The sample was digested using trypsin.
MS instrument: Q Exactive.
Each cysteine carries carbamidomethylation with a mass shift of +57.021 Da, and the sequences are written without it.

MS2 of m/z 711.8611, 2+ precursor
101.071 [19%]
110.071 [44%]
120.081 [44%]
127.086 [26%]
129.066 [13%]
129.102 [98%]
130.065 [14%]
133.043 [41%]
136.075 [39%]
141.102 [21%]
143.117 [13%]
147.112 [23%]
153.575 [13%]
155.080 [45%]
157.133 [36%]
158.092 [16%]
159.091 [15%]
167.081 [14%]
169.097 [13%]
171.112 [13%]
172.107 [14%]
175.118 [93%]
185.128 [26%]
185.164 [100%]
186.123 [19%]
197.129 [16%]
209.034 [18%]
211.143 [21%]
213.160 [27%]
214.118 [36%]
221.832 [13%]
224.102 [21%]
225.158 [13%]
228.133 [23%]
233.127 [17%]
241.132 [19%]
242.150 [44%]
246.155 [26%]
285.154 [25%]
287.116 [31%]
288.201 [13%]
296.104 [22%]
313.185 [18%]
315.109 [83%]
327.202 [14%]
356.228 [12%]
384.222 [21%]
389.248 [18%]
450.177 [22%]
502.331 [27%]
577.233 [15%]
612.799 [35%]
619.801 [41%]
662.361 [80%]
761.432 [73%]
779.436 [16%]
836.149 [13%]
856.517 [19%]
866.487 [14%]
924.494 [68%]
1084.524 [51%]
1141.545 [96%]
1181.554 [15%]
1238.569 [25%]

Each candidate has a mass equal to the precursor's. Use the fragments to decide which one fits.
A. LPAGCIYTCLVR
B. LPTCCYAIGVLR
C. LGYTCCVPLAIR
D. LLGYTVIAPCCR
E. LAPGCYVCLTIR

E

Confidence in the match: 99%
Peak identities:
imm C(cam): 133.043
imm Y: 136.075
a2: 157.133
y1-NH3: 158.092
y1: 175.118
b2: 185.128
y2: 288.201
PGC internal: 315.109
y3: 389.248
y4: 502.331
y10^2: 619.801
y5: 662.361
y6: 761.432
y7: 924.494
y8: 1084.524
y9: 1141.545